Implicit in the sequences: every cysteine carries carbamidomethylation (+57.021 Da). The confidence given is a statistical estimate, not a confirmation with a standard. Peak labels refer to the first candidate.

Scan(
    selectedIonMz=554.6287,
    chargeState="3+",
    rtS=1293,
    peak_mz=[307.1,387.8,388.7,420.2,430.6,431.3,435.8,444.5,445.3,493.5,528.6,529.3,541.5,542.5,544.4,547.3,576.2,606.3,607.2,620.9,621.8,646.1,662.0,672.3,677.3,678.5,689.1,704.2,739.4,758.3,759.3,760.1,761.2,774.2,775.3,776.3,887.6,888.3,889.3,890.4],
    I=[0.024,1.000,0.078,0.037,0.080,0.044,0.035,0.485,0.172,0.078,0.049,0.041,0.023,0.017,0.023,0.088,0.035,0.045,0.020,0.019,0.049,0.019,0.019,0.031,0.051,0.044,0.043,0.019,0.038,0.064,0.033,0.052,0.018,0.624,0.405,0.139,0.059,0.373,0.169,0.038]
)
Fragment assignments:
* 307.1 = y2+
* 420.2 = y3+
* 606.3 = y4+
* 677.3 = y5+
* 774.2 = y6+
* 887.6 = y7+
* 544.4 = y9++
* 739.4 = y12++
* 888.3 = b8+
* 528.6 = b10++
* 621.8 = b11++
* 547.3 = a5+
* 387.8 = y6++ or b7++
* 444.5 = y7++ or b8++
* 607.2 = y4+ M+1
* 889.3 = b8+ M+1
ID: IAKDFAELPAWICK
Probability correct: 99%
Mass error: -0.3 ppm
Explained intensity: 67%
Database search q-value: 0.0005
Source protein: 2-methyl-1,2-propanediol dehydrogenase (mpdB, A0A2P4RMC6)
Position in protein: 74-87

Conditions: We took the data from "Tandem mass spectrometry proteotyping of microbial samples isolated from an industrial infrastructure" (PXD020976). Digest: trypsin. Mass spectrometer used: LTQ Orbitrap. Fragment m/z values are accurate only to about 0.5.